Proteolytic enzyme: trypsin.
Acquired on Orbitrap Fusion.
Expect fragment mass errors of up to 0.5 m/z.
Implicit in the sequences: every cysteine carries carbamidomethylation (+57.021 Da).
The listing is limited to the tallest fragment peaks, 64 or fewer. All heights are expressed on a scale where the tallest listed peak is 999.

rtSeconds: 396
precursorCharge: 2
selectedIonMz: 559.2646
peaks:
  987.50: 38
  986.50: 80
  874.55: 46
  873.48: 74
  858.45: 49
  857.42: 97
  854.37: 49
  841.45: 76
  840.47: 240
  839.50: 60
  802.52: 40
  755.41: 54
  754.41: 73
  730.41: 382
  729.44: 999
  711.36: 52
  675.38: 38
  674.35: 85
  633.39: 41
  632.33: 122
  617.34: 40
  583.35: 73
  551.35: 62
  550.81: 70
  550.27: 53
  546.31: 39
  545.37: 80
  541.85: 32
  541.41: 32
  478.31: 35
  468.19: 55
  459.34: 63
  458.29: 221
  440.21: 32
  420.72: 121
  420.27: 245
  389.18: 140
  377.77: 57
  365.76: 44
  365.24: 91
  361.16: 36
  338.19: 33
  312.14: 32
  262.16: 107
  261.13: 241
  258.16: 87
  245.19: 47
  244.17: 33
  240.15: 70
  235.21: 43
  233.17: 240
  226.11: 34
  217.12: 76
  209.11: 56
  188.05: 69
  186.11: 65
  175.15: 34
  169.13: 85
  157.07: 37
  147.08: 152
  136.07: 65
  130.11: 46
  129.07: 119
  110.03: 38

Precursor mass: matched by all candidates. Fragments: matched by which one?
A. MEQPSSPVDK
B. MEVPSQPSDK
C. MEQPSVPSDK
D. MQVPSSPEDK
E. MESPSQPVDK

Answer A: MEQPSSPVDK.

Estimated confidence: high, 99%
Identified fragments: y_7 729.44, y_7 13C 730.41, y_8-H2O++ 420.27, b_2 261.13, a_2 233.17, y_8-NH3 840.47, y_4 458.29, y_1 147.08, b_3 389.18, y_6 632.33, y_1-H2O 129.07, y_2 262.16, y_8 857.42, y_7++ 365.24, y_5 545.37, y_9 986.50, y_8-NH3 13C 841.45, y_4 13C 459.34, b_4-H2O 468.19, precursor-H2O++ 550.27, y_7-H2O 711.36, y_8 13C 858.45, y_2-NH3 245.19, y_6 13C 633.39, y_9 13C 987.50, y_2-H2O 244.17, y_4-H2O 440.21